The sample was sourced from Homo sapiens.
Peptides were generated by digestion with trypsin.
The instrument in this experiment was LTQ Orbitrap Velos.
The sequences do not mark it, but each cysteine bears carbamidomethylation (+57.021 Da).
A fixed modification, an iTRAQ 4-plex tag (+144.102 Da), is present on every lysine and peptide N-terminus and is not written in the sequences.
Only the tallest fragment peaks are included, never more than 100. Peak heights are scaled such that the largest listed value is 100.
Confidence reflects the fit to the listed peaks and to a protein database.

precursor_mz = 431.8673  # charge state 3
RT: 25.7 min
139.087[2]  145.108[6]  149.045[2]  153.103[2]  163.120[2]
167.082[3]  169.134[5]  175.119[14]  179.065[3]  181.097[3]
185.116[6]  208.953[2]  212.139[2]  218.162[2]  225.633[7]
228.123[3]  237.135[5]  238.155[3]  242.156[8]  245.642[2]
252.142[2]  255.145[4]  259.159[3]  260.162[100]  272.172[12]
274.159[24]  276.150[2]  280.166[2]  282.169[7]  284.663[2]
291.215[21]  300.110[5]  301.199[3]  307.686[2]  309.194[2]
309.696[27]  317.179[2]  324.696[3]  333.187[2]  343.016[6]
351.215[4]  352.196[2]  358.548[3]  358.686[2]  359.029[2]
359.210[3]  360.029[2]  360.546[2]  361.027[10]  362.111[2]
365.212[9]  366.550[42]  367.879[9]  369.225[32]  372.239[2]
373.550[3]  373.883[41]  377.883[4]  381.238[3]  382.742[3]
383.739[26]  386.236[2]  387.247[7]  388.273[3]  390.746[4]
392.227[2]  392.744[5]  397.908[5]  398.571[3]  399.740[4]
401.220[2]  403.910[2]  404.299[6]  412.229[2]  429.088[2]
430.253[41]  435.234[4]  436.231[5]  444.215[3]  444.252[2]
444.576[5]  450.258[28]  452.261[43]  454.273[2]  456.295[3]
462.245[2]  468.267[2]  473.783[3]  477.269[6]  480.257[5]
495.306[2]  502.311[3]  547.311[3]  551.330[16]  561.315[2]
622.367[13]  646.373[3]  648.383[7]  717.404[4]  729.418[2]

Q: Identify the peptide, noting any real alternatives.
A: HVS(+79.97)PVT(+79.97)PPR
Certainty: 99%

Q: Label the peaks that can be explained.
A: 452.26 -> y4-98 | 369.23 -> y3 | 450.26 -> b3-98 | 274.16 -> b4-98^2 | 551.33 -> y5-98 | 175.12 -> y1 | 272.17 -> y2 | 282.17 -> b1 | 225.63 -> b3-98^2 | 648.38 -> y6-98 | 185.12 -> y3^2 | 145.11 -> tag ion | 351.22 -> y3-18 | 255.15 -> y2-17 | 324.70 -> y6-98^2 | 381.24 -> b2 | 547.31 -> b4-98 | 646.37 -> b5-98 | 352.20 -> y3-17